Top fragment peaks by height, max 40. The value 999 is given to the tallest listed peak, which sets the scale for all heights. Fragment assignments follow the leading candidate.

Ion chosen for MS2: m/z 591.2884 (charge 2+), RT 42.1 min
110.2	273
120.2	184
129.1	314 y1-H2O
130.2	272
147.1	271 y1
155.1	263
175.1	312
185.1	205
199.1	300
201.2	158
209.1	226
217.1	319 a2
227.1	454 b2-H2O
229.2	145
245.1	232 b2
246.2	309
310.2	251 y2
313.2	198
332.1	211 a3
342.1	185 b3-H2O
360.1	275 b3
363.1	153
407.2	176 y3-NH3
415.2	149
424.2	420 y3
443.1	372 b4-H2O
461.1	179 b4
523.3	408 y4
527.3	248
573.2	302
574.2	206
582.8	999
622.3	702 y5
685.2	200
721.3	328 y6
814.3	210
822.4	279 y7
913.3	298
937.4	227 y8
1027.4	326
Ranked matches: {"[+42.0106]-DSDTVVVNYK": 0.85}
PTMs: acetylation on the N-terminus
Molecular formula: C51H80N12O20
Matched intensity: 49%
Order taken from the database: D1-S2

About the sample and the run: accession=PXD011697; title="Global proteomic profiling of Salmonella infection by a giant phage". Sample: Salmonella phage SPN3US. The sample: material: cells; medium: M9CA medium with glucose. Proteolysis was carried out with trypsin. Mass spectrometer used: Orbitrap Fusion Lumos. MS2 resolution: low (0.5 m/z tolerance).